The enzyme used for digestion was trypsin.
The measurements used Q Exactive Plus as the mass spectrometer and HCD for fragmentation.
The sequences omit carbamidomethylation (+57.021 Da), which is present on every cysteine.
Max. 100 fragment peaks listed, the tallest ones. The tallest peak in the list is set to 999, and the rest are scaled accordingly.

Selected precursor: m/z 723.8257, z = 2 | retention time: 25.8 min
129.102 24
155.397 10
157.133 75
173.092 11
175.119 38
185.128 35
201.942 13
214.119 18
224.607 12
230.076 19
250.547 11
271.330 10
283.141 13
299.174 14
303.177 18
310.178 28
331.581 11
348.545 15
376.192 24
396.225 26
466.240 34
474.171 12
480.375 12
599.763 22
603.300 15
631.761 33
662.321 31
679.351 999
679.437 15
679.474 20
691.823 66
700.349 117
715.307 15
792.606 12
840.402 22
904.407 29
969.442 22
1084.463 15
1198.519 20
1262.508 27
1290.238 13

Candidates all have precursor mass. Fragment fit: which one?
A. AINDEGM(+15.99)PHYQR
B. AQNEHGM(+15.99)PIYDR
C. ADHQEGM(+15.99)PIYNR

Answer: A, AINDEGM(+15.99)PHYQR.

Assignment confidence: 99%
Ions assigned: 157.133 [a2+] | 175.119 [y1+] | 185.128 [b2+] | 299.174 [b3+] | 303.177 [y2+] | 466.240 [y3+] | 599.763 [y10-CH4SO++] | 603.300 [y4+] | 631.761 [y10++] | 691.823 [p-CH4SO++] | 700.349 [y5+] | 715.307 [p-NH3++] | 904.407 [y7+] | 1198.519 [y10-CH4SO+] | 1262.508 [y10+]